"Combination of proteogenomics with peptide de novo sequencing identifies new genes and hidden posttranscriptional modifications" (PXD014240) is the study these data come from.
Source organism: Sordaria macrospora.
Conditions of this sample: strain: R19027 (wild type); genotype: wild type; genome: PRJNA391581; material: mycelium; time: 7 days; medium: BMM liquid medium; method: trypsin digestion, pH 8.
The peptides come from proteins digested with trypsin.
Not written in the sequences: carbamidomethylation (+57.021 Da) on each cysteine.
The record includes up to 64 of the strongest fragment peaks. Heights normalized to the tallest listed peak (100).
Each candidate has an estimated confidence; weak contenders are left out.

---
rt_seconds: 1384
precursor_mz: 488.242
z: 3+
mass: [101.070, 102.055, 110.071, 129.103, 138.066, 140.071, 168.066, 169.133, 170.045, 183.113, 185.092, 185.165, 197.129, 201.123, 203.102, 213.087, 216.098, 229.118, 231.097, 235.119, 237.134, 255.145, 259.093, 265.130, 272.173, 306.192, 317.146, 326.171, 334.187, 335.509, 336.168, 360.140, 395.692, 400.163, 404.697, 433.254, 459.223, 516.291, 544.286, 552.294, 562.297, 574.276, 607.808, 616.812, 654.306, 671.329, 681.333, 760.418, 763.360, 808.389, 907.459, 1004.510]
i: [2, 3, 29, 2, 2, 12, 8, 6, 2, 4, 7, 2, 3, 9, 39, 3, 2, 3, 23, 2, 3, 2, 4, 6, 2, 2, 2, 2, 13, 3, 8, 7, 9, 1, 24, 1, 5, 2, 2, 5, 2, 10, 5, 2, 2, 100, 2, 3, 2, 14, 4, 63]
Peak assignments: y6 671.329, y9 1004.510, a2 203.102, imm H 110.071, y7²⁺ 404.697, b2 231.097, y7 808.389, PVH internal 334.187, y5 574.276, EV-CO internal 201.123, y6²⁺ 336.168, b3 360.140, VP-CO internal 169.133, y10²⁺ 552.294, y11-H2O²⁺ 607.808, y8 907.459, EE internal 259.093, VP internal 197.129, imm E 102.055, EV internal 229.118, VH internal 237.134, b2-H2O 213.087, y11²⁺ 616.812, y12²⁺ 681.333, HP internal 235.119, y2 272.173, y6-NH3 654.306, y2-NH3 255.145, EVP internal 326.171, VPVH internal 433.254, PGMN internal 400.163
Best match: TEEVPVHPGMNPR, 99%
Mods: none
Calculated mass: 1461.7034 Da
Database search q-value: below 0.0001
Protein: Uncharacterized protein (SMACR_08204, A0A8S8ZES2)